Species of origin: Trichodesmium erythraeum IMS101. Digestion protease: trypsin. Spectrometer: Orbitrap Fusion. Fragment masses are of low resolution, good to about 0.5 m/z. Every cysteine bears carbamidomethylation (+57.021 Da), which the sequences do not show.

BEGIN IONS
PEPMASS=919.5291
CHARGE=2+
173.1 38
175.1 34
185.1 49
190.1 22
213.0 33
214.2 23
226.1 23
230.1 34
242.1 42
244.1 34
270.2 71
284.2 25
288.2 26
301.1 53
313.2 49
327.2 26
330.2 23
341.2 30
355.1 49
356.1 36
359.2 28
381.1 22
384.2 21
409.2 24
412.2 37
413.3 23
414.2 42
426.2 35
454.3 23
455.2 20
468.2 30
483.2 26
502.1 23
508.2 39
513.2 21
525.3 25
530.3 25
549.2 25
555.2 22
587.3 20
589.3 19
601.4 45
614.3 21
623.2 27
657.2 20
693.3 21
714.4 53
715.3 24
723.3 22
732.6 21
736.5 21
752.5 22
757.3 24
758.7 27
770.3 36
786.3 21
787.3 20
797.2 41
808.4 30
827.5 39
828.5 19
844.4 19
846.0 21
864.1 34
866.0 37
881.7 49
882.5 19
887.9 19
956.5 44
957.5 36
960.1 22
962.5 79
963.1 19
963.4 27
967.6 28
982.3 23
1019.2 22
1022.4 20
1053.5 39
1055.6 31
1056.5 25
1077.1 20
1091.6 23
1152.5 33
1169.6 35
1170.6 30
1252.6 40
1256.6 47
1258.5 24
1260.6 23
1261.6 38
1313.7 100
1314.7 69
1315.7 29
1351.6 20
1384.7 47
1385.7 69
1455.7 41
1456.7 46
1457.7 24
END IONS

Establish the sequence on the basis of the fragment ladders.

The precursor appears at m/z 919.5291 with charge 2+; its neutral mass is 1837.044 Da.

y ions in order from the C-terminus, measured from water plus a proton (19.018):
y1 175.1: +156.1 = R
y 530.3: +355.2 = an unassigned stretch
y 601.4: +71.1 = A
y 714.4: +113.0 = L/I
y 827.5: +113.1 = L/I
y 956.5: +129.0 = E
y 1055.6: +99.1 = V
y 1169.6: +114.0 = N
y 1256.6: +87.0 = S
y 1313.7: +57.1 = G
y 1384.7: +71.0 = A
y 1455.7: +71.0 = A
Subtract the last y ion from the whole peptide (MH+): 382.4 = an unassigned stretch

Start at 1.007 (a proton) and follow the b series from the N-terminus:
b2 213.0: +212.0 = possibly D + P, or L/I + V
b3 270.2: +57.2 = G
b5 454.3: +184.1 = possibly A + L/I, or P + S
b6 525.3: +71.0 = A

Between the cleavages of b 270.2 and y 1455.7, by the precursor mass: 113.2 = L/I

Combined: <212.0>GLAAGSNVELLA<355.2>R. These steps give only the mass of each gap. Read L as L or I.

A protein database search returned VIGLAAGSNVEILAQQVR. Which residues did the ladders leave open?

- VI: calculated 212.152, observed 212.0
- QQV: calculated 355.186, observed 355.2
Calculated mass 1837.042 Da; observed 1837.044 Da.

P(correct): 99%
Labelled peaks: 175.1 (y1), 185.1 (a2), 213.0 (b2), 242.1 (a3), 270.2 (b3), 384.2 (y3-H2O), 454.3 (b5), 513.2 (y4-NH3), 525.3 (b6), 530.3 (y4), 601.4 (y5), 657.2 (y12^2), 714.4 (y6), 715.3 (y6 M+1), 827.5 (y7), 828.5 (y7 M+1), 956.5 (y8), 1055.6 (y9), 1056.5 (y9 M+1), 1169.6 (y10), 1170.6 (y10 M+1), 1256.6 (y11), 1313.7 (y12), 1314.7 (y12 M+1), 1384.7 (y13), 1455.7 (y14), 1456.7 (y14 M+1)